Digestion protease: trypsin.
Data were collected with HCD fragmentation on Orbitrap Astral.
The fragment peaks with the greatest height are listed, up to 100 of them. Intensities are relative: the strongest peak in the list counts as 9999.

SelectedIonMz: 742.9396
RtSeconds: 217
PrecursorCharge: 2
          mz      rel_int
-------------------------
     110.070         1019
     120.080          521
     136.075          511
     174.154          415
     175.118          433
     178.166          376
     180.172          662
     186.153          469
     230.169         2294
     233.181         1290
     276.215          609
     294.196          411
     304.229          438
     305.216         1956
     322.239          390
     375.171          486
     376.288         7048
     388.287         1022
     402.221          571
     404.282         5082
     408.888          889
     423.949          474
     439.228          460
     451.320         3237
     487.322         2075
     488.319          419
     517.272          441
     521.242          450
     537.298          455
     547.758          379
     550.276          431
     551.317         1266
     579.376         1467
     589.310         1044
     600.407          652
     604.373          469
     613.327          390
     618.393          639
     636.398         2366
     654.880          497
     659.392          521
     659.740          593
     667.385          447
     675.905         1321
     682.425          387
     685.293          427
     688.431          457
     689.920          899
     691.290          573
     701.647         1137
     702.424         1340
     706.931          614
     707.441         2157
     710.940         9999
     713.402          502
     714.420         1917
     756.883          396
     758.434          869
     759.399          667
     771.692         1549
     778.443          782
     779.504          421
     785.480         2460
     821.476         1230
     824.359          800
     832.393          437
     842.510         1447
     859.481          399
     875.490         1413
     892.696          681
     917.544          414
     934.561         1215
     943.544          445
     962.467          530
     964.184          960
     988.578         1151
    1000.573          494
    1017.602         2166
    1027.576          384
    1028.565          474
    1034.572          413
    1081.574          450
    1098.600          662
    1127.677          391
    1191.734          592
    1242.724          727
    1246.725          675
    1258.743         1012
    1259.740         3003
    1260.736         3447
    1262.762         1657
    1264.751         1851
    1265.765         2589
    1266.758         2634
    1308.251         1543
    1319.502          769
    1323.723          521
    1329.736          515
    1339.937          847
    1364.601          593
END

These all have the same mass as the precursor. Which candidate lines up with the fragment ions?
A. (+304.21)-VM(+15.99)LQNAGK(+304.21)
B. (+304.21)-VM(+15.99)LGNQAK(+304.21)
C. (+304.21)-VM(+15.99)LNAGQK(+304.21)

Answer: C, (+304.21)-VM(+15.99)LNAGQK(+304.21).

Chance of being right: 0.99
Matched peaks:
m/z 305.216: cleaved tag
m/z 375.171: int(M(+15.99)LN)
m/z 376.288: a1
m/z 404.282: b1
m/z 451.320: y1
m/z 487.322: b2-CH4SO
m/z 551.317: b2
m/z 579.376: y2
m/z 636.398: y3
m/z 707.441: y4
m/z 710.940: precursor-CH4SO²⁺
m/z 778.443: b4
m/z 785.480: b5-CH4SO
m/z 821.476: y5
m/z 934.561: y6
m/z 1017.602: y7-CH4SO